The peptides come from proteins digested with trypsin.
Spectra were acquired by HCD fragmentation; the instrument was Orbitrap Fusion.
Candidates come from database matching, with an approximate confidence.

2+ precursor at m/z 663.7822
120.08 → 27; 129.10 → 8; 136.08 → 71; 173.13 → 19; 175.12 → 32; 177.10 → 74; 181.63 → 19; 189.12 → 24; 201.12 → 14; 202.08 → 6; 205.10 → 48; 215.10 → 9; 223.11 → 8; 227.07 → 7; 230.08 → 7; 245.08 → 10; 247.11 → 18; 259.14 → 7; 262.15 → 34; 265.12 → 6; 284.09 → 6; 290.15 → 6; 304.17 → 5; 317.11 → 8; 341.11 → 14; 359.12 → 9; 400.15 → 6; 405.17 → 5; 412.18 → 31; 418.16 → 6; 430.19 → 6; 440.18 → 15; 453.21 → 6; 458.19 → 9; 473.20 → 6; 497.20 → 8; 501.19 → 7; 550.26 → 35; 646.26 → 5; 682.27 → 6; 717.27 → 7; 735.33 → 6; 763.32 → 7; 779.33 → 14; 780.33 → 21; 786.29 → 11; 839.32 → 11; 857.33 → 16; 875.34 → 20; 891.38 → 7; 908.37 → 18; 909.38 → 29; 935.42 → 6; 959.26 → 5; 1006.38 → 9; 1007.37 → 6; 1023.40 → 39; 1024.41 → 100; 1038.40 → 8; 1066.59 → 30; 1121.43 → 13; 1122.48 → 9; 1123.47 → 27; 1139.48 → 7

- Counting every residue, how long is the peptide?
  11 residues in total.

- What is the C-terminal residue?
  Arginine, i.e. R.

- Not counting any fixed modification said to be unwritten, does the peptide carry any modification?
  Negative.

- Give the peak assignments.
  y1 = 175.12, y2 = 290.15, y3 = 453.21, y4 = 550.26, y6 = 779.33, y7 = 908.37, y8 = 1023.40, y9 = 1122.48, b2 = 205.10, b3 = 304.17, y8-17 = 1006.38, b8-17 = 857.33, a2 = 177.10, F immonium = 120.08, Y immonium = 136.08

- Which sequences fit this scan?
  GFVDEDNPYDR, 99%

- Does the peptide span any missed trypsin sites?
  No missed sites.